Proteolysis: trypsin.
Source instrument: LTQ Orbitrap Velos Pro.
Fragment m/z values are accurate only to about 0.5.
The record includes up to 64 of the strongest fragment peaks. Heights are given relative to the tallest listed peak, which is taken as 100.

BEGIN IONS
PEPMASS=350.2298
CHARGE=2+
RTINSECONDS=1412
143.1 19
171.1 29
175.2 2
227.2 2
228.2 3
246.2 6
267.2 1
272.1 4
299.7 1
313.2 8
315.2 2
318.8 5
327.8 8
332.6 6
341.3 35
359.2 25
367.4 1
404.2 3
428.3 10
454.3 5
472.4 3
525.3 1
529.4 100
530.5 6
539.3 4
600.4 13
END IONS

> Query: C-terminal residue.
R = arginine.

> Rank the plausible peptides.
VAGLIAR (99%)

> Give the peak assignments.
143.1 -> a2, 171.1 -> b2, 175.2 -> y1, 246.2 -> y2, 313.2 -> a4, 359.2 -> y3, 454.3 -> b5, 472.4 -> y4, 525.3 -> b6, 529.4 -> y5, 530.5 -> y5 isotope, 600.4 -> y6

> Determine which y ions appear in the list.
y1, y2, y3, y4, y5 and y6.

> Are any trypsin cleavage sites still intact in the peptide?
None present.

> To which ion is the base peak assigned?
Peak m/z 529.4 -> y5: the last 5 residues (GLIAR), charge 1+.